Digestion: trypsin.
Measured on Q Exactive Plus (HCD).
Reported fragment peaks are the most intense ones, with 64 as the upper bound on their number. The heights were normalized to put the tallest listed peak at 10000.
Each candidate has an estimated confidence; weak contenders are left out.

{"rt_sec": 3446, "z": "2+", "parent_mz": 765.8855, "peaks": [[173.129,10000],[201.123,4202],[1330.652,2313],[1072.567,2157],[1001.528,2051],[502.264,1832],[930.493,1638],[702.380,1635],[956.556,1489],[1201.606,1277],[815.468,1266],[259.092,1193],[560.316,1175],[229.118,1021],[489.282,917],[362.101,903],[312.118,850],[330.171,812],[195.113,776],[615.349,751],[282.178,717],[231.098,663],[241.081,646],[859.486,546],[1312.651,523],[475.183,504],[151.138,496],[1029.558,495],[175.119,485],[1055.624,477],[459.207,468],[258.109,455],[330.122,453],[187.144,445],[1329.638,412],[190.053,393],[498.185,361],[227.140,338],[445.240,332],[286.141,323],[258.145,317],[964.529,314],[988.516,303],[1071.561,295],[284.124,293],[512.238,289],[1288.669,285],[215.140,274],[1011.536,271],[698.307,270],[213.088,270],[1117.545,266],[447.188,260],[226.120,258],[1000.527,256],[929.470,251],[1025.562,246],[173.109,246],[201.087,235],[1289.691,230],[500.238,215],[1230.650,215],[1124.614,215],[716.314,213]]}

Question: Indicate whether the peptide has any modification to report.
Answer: Yes, the peptide carries a SILAC label on K14.

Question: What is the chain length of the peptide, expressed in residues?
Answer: It has 14 residues.

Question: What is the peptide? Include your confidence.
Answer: TVEEAADLSLGYMK(+4)
Reliability: high, 99%
Also possible: none

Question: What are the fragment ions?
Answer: {"y1": 151.14, "a2": 173.13, "internal-EA": 201.09, "b2": 201.12, "internal-VE": 229.12, "internal-EE-CO": 231.10, "internal-EE-H2O": 241.08, "internal-AAD": 258.11, "internal-SLG": 258.15, "internal-EE": 259.09, "y2": 282.18, "y3": 445.24, "b4": 459.21, "y4": 502.26, "b5-H2O": 512.24, "y5": 615.35, "b7-H2O": 698.31, "y6": 702.38, "b7": 716.31, "y7": 815.47, "y8": 930.49, "y9": 1001.53, "y10": 1072.57, "y11": 1201.61, "y12-H2O": 1312.65, "y12": 1330.65}

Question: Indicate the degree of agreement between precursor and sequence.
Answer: The error is -1.4 ppm, given a calculated m/z of 765.8865.

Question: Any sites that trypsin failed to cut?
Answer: No site was missed.

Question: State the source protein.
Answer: Isoaspartyl peptidase/L-asparaginase (ASRGL1, Q7L266), residues 243 to 256.